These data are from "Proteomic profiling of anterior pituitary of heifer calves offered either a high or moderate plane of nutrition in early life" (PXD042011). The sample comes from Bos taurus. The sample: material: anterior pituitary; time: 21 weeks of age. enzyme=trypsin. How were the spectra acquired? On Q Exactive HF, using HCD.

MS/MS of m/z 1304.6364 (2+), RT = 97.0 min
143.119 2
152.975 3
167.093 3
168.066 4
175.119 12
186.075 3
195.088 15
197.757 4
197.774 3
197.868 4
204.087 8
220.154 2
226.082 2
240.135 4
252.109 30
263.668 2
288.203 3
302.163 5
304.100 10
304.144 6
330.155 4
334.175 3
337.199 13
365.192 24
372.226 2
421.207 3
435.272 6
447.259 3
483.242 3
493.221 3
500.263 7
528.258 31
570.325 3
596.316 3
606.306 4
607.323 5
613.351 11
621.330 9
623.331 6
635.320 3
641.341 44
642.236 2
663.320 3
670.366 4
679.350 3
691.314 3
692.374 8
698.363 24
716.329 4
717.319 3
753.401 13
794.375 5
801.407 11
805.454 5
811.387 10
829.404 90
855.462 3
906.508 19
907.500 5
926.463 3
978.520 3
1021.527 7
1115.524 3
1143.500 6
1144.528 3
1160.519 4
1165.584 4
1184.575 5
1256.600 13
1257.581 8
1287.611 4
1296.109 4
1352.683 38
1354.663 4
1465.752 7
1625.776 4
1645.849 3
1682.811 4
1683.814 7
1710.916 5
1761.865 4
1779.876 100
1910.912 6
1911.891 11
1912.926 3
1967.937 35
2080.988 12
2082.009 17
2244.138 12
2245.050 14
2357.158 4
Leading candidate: GHGIYLGMPGC[+57.0215]LPAYDTLAGEFIR (high, 99%)
Calculated monoisotopic mass: 2607.2614 Da | Precursor mass error: -1.2 ppm | Cleavages seen: 20 of 23 | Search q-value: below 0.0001 | Source protein: Endoplasmic reticulum resident protein 29 (ERP29, P81623) | Protein's organism: Bos taurus | Observed mass: 2607.258 Da
Peak identities:
  167.093 a2
  175.119 y1
  195.088 b2
  252.109 b3
  288.203 y2
  334.175 GIY internal
  337.199 a4
  365.192 b4
  435.272 y3
  447.259 GIYL internal
  500.263 a5
  528.258 b5
  621.330 y5
  623.331 b6-H2O
  641.341 b6
  670.366 a7
  692.374 y6
  698.363 b7
  794.375 b15 2+
  801.407 a8
  805.454 y7
  811.387 b8-H2O
  829.404 b8
  906.508 y8
  926.463 b9
  1021.527 y9
  1143.500 b11
  1184.575 y10
  1256.600 b12
  1296.109 parent-NH3 2+
  1352.683 y12
  1465.752 y13
  1625.776 y14
  1682.811 y15
  1683.814 y15 isotope
  1761.865 y16-H2O
  1779.876 y16
  1910.912 y17
  1967.937 y18
  2080.988 y19
  2082.009 y19 isotope
  2357.158 y21